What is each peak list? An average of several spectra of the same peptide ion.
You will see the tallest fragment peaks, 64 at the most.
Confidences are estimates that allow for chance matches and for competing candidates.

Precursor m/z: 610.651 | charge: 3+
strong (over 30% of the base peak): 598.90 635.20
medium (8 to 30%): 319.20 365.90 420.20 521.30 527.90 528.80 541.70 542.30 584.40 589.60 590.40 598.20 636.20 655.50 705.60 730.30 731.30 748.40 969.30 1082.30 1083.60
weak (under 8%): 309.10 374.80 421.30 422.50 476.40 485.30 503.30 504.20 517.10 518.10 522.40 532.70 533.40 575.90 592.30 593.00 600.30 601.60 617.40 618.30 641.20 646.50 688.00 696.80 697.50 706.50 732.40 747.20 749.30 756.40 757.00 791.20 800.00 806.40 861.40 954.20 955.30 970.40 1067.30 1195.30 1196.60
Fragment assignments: [(319.20, "y3"), (374.80, "y7++"), (420.20, "y4"), (421.30, "y4 13C"), (485.30, "b8++"), (503.30, "y5-H2O"), (521.30, "y5"), (522.40, "y5 13C"), (541.70, "b9++"), (542.30, "b5"), (589.60, "b10-H2O++"), (598.20, "b10++"), (617.40, "y6-H2O"), (635.20, "y6"), (636.20, "y6 13C"), (655.50, "b11++"), (730.30, "y7-H2O"), (731.30, "y7-NH3"), (732.40, "y7-NH3 13C"), (748.40, "y7"), (749.30, "y7 13C"), (756.40, "b13++"), (800.00, "b14++"), (806.40, "b7"), (861.40, "y8")]
First choice: IKNGEYTYIINTTSGR - 0.99
PTMs: none
Calculated mass: 1828.9319 Da
Explained intensity: 47%
Protein: Carbamoyl phosphate synthase large chain (carB, P00968)
Position in protein: 1005-1020

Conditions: The sample under study is from Escherichia coli. Spectra were acquired by CID fragmentation. Low-resolution MS/MS; allow 0.5 m/z on fragment masses.